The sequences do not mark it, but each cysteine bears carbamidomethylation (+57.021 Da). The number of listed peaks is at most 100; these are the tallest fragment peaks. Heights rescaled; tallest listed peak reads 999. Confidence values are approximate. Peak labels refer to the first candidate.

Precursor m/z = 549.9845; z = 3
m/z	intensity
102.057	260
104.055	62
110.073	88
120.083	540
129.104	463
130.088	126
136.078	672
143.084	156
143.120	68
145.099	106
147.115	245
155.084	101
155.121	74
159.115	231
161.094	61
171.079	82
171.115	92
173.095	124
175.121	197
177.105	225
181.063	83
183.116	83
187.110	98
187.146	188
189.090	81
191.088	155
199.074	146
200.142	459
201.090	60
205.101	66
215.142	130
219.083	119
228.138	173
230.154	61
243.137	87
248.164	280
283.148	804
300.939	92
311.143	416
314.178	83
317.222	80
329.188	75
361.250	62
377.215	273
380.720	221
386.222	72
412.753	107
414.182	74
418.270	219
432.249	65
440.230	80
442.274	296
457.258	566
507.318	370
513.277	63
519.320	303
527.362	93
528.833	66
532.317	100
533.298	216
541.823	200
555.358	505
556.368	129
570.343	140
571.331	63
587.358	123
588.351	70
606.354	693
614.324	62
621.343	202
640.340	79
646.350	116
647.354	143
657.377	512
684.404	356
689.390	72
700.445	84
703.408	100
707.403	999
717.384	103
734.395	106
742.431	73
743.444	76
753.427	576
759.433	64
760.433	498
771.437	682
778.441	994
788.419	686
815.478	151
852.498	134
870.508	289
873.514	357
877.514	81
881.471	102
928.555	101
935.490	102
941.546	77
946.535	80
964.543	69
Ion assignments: 147.115: y1 +K | 248.164: y2 +T | 361.250: y3 +L | 418.270: y4 +G | 519.320: y5 +T | 606.354: y6 +S | 707.403: y7 +T | 778.441: y8 +A | 877.514: y9 +V | 964.543: y10 +S | 200.142: b2 +KA | 329.188: b3 +E | 442.274: b4 +L | 555.358: b5 +I | 684.404: b6 +E | 771.437: b7 +S | 386.222: b7²⁺ | 870.508: b8 +V | 941.546: b9 +A | 129.104: y1-H2O | 130.088: y1-NH3 | 230.154: y2-H2O | 689.390: y7-H2O | 760.433: y8-H2O | 380.720: y8-H2O²⁺ | 946.535: y10-H2O | 183.116: b2-NH3 | 753.427: b7-H2O | 377.215: b7-H2O²⁺ | 852.498: b8-H2O | 527.362: a5 | 743.444: a7 | 143.120: int(VA-CO) | 145.099: int(AT-CO) | 155.084: int(AT-H2O) | 159.115: int(SV-CO) | 161.094: int(TS-CO) | 171.079: int(TS-H2O) | 171.115: int(VA) | 173.095: int(AT) | 187.110: int(SV) | 187.146: int(LT-CO) | 189.090: int(TS) | 201.090: int(AE) | 215.142: int(LT) | 243.137: int(EL) | 314.178: int(AEL) | 102.057: imm E
Peptide matches:
1. KAELIESVATSTGLTK (98%)
Formula: C71H126N18O26; Error: +13.7 ppm; Explained intensity: 54%; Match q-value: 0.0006; Precursor neutral mass: 1646.932 Da; Peptide ends: one end was not made by the enzyme; Order not fixed by the main ion series: K1-A2

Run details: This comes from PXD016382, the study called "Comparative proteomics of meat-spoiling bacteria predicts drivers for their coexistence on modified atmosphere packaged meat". The sample: material: bacterial cells; medium: meat simulation medium; time: exponential growth phase. The enzyme used for digestion was trypsin. Acquisition: HCD on Q Exactive HF-X.